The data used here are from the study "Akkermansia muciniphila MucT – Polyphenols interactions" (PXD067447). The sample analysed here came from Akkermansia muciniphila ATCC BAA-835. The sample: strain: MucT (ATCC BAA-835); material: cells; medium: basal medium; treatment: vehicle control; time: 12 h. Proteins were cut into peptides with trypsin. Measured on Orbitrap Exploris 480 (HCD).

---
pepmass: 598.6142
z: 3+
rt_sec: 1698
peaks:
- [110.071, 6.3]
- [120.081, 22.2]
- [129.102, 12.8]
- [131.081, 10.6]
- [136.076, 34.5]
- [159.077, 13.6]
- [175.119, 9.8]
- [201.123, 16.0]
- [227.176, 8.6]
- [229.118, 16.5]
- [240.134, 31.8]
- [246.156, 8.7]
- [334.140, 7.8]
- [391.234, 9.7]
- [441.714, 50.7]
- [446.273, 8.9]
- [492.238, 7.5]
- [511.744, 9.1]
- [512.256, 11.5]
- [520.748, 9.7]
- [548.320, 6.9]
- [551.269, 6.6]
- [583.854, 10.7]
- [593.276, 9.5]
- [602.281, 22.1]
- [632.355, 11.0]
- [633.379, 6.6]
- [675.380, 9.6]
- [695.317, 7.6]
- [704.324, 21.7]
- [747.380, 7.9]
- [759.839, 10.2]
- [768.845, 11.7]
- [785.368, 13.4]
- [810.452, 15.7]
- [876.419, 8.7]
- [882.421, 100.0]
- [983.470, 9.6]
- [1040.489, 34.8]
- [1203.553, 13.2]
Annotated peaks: {"y1 +R": 175.119, "y2 +A": 246.156, "y4 +HE": 512.256, "y6 +WS": 785.368, "y7 +P": 882.421, "y7^2": 441.714, "y8 +T": 983.470, "y8^2": 492.238, "y9 +G": 1040.489, "y9^2": 520.748, "y10 +Y": 1203.553, "y10^2": 602.281, "y12^2 +GF": 704.324, "y13^2 +E": 768.845, "b2 +GT": 159.077, "y9-H2O^2": 511.744, "y10-H2O^2": 593.276, "y12-H2O^2": 695.317, "y13-H2O^2": 759.839, "b3-H2O": 240.134, "a2": 131.081, "int(TV)": 201.123, "int(VE)": 229.118, "int(EGF)": 334.140, "immonium H": 110.071, "immonium F": 120.081, "immonium Y": 136.076}
Top hit: GTVEGFYGTPWSHEAR (prob. 0.99)
Mass error: +2.2 ppm
Intensity explained: 81%
Bonds covered: 11 of 15
Source protein: Hyalurononglucosaminidase (Amuc_0052, B2ULA9)
Location: 129-144
Precursor neutral mass: 1792.821 Da
Stretches of unproven order: G1-T2, G5-F6, W11-S12, H13-E14
Likely also present: DKVFTTPQEDWAISR [z=3] - y4 446.273, y5 632.355, y6 747.380, y7 876.419